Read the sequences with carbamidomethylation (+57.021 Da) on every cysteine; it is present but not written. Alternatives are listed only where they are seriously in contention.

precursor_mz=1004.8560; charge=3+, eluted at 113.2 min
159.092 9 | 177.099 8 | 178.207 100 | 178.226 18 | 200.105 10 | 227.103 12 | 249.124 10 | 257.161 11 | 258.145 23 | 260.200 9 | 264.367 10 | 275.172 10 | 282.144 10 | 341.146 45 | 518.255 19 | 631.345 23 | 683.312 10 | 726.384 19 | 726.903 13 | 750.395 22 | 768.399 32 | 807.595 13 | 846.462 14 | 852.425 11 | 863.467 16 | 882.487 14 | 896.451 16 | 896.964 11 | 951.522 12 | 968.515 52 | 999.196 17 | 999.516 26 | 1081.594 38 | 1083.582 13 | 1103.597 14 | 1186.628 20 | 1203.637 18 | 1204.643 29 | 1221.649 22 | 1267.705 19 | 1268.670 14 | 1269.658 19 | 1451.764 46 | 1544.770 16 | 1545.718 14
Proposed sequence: QAVGSGHLLSLGTPENPSWLSLHLQDQK
Chance of being right: 0.90
Modifications: none; Chemical formula: C133H210N38O42; Theoretical neutral mass: 3011.5465 Da; Intensity explained: 60%; Taxon: Macaca mulatta; Precursor neutral mass: 3011.546 Da; Order not shown by the fragments: Q1-A2, V3-L8, S10-T13, P14-N16, P17-W19, S21-L22, Q25-D26, Q27-K28
Fragment ions: y2 (275.172); y4 (518.255); y5 (631.345); y6 (768.399); y8 (968.515); y9 (1081.594); y12 (1451.764); y12^2 (726.384); y15^2 (896.451); b2 (200.105); b8 (750.395); b9 (863.467); b13 (1221.649); y2-H2O (257.161); y2-NH3 (258.145); b3-NH3 (282.144); b9-NH3 (846.462); b12-NH3 (1103.597); b13-H2O (1203.637); b13-NH3 (1204.643); b16-NH3 (1544.770); parent-NH3^3 (999.196); PE internal (227.103); PEN internal (341.146); Imm-W (159.092)

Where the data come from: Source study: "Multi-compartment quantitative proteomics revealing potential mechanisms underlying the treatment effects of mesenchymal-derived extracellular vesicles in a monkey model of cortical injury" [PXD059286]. The analysed material came from Macaca mulatta. Sample details: material: depleted plasma; health: cortical injury of primary motor cortex; time: 14 days after injury (before second infusion). Protein cleavage by trypsin. Tandem mass spectra were obtained on Orbitrap Fusion Lumos by means of HCD fragmentation.